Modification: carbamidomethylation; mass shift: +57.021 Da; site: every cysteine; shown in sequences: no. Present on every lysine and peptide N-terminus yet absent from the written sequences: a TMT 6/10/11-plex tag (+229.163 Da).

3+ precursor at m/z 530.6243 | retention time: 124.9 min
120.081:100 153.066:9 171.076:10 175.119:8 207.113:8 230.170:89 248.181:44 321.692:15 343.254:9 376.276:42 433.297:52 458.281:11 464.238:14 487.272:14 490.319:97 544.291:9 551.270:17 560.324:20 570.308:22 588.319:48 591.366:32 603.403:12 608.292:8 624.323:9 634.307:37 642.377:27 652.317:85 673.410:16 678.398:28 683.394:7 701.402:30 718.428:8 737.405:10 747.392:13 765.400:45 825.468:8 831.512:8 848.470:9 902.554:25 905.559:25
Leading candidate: M(ox)SSTIFSTGGK [99%]
Explained intensity: 72% | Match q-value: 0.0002 | Protein: Serine/threonine-protein kinase PAK 2 (PAK2, Q13177) | Position in protein: 18-28 | Protein's organism: Homo sapiens | Measured neutral mass: 1588.851 Da | Order taken from the database: M1-S2
What each peak is: Imm-F = 120.081, intact tag = 230.170, y1 = 376.276, y2 = 433.297, b2 = 464.238, b3-CH4SO = 487.272, y3 = 490.319, b3 = 551.270, b4-CH4SO = 588.319, y4 = 591.366, a4 = 624.323, b4-H2O = 634.307, b4 = 652.317, y5 = 678.398, b5-CH4SO = 701.402, a5 = 737.405, b5-H2O = 747.392, b5 = 765.400, y6 = 825.468, b6-CH4SO = 848.470

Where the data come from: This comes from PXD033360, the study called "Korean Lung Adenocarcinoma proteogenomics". Sample origin: Homo sapiens. The sample: material: lung tissue; clinical group: never-smoker lung adenocarcinoma without EGFR or ALK alteration; extract: tryptic peptides, high-pH reversed-phase fraction, global proteome; fraction: 10. Digestion enzyme: trypsin. Fragment spectra were generated by HCD and measured on Q Exactive.